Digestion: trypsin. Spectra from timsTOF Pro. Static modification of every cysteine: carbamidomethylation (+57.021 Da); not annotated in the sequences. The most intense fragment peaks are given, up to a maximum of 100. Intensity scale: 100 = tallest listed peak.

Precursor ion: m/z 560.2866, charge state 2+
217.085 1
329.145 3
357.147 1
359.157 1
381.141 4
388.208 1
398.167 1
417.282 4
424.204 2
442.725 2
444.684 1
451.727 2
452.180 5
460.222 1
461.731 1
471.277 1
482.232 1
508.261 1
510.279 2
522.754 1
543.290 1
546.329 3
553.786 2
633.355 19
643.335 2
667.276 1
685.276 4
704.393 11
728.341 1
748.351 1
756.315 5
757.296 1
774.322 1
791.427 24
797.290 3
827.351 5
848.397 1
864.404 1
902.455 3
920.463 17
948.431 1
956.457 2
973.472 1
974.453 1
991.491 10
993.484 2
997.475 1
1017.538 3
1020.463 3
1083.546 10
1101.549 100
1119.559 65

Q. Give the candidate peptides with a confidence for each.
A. QAESASEAAKK
Reliability: almost certain, 99%
Competing matches: none close

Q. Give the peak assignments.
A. 417.282 y4, 546.329 y5, 633.355 y6, 704.393 y7, 791.427 y8, 920.463 y9, 991.491 y10, 329.145 b3, 774.322 b8, 973.472 b10, 902.455 y9-H2O, 451.727 y9-H2O++, 398.167 b4-H2O, 685.276 b7-H2O, 756.315 b8-H2O, 757.296 b8-NH3, 827.351 b9-H2O, 1119.559 p, 359.157 int(AESA)

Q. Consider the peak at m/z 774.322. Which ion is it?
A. m/z 774.322 is due to b8, that is, the first 8 residues (QAESASEA), charge 1+.